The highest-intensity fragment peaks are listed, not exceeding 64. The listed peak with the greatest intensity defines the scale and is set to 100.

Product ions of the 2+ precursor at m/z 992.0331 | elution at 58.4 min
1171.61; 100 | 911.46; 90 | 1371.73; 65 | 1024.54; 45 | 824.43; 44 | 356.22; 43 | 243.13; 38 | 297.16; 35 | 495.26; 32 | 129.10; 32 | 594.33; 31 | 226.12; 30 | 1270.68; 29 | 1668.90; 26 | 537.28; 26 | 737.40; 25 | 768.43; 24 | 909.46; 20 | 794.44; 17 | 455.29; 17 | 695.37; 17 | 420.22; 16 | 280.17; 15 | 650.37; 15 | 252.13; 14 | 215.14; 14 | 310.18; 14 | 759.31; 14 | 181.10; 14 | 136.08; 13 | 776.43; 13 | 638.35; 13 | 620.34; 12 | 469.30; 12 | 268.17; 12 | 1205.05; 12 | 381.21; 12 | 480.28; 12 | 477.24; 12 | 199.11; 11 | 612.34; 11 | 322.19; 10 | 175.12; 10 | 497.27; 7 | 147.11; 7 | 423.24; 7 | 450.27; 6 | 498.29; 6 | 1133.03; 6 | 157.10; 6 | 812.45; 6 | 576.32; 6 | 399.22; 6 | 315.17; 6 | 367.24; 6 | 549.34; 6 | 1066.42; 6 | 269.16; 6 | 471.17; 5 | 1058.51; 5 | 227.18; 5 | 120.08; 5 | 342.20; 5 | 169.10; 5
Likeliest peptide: GVSAPTVTVFISSSLNTFR, probability 0.99
PTMs: none
Formula: C89H143N23O28
Theoretical neutral mass: 1982.0473 Da
Error: +2.2 ppm
Explained intensity: 64%
Bond coverage: 14 of 18
Residues whose order the peaks leave open: G1-V2, S3-A4, P5-V7
Fragment annotation:
| m/z | ion |
|---|---|
| 175.12 | y1 |
| 322.19 | y2 |
| 423.24 | y3 |
| 537.28 | y4 |
| 650.37 | y5 |
| 737.40 | y6 |
| 824.43 | y7 |
| 911.46 | y8 |
| 1024.54 | y9 |
| 1171.61 | y10 |
| 1270.68 | y11 |
| 1371.73 | y12 |
| 1668.90 | y15 |
| 157.10 | b2 |
| 315.17 | b4 |
| 612.34 | b7 |
| 812.45 | b9 |
| 226.12 | b3-H2O |
| 297.16 | b4-H2O |
| 495.26 | b6-H2O |
| 594.33 | b7-H2O |
| 695.37 | b8-H2O |
| 794.44 | b9-H2O |
| 129.10 | a2 |
| 169.10 | internal AP |
| 181.10 | internal PT-H2O |
| 199.11 | internal PT |
| 399.22 | internal PTVT |
| 498.29 | internal PTVTV |
| 120.08 | imm. F |

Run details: The sample comes from Homo sapiens. Ions fragmented via HCD.